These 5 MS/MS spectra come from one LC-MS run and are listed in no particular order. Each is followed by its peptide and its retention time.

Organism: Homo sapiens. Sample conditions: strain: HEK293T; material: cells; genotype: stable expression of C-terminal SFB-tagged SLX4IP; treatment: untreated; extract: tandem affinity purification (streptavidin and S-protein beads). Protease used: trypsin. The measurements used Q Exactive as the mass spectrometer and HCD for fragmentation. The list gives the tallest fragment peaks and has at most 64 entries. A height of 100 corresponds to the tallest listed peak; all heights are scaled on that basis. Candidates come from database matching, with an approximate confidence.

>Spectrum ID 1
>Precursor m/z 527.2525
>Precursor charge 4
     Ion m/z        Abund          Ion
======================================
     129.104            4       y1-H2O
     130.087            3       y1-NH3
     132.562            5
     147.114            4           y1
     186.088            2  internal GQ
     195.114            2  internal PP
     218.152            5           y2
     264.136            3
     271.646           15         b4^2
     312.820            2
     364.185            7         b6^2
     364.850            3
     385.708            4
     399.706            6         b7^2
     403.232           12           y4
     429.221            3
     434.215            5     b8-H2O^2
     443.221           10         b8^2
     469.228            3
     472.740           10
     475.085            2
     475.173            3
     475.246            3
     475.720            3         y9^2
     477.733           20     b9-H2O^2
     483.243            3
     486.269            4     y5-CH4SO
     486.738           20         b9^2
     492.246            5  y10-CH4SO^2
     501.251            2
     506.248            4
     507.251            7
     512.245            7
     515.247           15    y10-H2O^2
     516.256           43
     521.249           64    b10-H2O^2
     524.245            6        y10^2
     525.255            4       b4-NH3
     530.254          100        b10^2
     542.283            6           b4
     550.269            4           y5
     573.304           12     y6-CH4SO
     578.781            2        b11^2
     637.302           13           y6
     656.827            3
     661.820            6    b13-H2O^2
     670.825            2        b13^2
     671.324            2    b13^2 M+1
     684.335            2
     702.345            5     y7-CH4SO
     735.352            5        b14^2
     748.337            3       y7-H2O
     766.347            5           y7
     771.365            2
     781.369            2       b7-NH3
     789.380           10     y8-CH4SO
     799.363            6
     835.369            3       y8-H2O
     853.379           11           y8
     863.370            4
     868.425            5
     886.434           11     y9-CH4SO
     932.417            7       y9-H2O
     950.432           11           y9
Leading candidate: RRNDGQASSSPPSESM(ox)GQAK
Posterior probability: 99%
Retention time: 4.6 min

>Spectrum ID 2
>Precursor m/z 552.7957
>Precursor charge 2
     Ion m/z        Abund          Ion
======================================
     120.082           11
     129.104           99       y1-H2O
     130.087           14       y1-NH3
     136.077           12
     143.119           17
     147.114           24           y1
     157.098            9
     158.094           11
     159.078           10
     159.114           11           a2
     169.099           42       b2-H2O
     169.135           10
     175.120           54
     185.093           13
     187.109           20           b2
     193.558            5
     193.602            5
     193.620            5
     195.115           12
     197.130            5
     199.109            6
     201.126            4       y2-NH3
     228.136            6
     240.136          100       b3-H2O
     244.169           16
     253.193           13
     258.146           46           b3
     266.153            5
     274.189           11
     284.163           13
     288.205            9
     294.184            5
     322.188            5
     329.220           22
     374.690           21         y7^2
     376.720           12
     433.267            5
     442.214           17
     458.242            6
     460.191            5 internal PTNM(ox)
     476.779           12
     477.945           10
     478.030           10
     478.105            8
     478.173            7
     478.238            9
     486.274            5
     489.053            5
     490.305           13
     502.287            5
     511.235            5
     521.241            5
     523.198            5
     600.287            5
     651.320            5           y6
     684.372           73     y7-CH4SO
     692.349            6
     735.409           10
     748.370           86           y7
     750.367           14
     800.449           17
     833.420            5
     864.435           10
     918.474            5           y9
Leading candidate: VSAVPTNM(ox)AAK
Posterior probability: 99%
Retention time: 9.9 min

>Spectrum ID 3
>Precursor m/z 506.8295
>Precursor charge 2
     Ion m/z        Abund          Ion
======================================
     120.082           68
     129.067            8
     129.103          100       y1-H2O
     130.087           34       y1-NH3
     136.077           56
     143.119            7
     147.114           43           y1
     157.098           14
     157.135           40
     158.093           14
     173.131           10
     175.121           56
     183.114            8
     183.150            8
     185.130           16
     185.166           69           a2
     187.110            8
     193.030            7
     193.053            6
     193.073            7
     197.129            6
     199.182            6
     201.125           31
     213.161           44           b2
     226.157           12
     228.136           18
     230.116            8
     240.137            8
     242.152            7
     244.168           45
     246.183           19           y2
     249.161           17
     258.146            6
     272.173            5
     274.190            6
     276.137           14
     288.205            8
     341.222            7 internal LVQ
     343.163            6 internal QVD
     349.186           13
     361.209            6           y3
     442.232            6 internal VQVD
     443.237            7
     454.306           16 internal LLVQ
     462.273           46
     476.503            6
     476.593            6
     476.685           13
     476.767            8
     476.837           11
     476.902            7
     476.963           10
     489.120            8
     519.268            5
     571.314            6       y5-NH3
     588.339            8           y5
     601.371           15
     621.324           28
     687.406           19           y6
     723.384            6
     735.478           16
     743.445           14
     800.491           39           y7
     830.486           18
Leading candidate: VLLVQVDVK
Posterior probability: 99%
Retention time: 41.2 min

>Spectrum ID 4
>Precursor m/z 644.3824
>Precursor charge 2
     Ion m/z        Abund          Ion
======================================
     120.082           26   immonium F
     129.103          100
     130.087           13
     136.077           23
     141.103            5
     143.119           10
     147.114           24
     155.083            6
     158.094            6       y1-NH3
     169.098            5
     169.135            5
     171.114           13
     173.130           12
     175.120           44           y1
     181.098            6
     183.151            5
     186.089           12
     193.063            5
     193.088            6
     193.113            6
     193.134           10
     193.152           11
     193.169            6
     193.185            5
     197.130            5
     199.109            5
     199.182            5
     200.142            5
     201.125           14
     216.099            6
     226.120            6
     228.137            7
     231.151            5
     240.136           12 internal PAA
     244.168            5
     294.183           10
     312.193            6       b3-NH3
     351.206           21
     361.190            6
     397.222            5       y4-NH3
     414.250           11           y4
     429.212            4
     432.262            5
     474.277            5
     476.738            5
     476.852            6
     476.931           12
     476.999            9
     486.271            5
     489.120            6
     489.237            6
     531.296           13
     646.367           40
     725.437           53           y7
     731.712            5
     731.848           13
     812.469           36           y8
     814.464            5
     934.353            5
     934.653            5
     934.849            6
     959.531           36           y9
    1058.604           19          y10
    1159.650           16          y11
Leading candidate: KTVFSPTLPAAR
Posterior probability: 99%
Retention time: 31.2 min

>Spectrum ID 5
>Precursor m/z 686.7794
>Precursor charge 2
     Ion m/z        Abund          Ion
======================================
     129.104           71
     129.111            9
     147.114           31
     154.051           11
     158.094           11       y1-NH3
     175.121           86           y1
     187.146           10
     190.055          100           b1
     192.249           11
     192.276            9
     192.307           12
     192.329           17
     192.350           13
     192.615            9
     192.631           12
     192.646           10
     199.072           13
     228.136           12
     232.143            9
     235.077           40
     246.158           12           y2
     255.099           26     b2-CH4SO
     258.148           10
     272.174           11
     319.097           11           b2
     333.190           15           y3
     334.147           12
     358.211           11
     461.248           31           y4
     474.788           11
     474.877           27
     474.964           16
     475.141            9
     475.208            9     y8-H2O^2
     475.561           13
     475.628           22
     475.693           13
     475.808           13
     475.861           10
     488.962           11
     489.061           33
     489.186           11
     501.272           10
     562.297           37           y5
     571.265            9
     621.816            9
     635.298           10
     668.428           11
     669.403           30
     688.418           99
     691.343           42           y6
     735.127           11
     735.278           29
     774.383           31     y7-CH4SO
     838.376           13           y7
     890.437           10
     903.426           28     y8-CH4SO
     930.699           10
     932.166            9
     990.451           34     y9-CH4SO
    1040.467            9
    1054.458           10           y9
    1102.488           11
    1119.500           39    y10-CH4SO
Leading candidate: (ac)-M(ox)ESEM(ox)ETQSAR
Posterior probability: 99%
Retention time: 9.8 min